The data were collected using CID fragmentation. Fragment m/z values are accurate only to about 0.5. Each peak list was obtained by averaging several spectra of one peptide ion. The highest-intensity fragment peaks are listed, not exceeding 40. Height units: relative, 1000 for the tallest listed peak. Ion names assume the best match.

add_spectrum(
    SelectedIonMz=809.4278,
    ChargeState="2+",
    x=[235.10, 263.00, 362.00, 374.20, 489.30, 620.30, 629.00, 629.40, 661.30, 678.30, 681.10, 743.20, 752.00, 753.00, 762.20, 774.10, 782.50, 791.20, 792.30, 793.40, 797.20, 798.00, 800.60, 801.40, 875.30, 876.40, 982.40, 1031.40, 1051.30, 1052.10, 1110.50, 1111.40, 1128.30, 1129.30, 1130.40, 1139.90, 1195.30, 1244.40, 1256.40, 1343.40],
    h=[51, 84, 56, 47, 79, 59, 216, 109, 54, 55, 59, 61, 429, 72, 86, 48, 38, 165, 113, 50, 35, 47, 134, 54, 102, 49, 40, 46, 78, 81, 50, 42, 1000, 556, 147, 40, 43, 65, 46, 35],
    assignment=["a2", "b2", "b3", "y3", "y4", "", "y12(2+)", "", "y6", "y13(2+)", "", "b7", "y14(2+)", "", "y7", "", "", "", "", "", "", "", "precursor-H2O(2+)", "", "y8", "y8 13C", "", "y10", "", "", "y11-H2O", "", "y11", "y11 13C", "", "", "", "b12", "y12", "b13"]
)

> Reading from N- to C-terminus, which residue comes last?
It is lysine (K).

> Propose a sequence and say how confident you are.
1. DFVKPGVITGDDVQK (prob. 99%)

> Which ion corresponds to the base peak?
m/z 1128.30 represents y11, namely the last 11 residues (PGVITGDDVQK), charge 1+.

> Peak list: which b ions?
b2, b3, b7, b12 and b13.

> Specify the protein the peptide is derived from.
Fructose-bisphosphate aldolase class 2 (fbaA, P0AB71), residues 6 to 20.

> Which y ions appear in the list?
y3, y4, y6, y7, y8, y10, y11, y12, y13 and y14.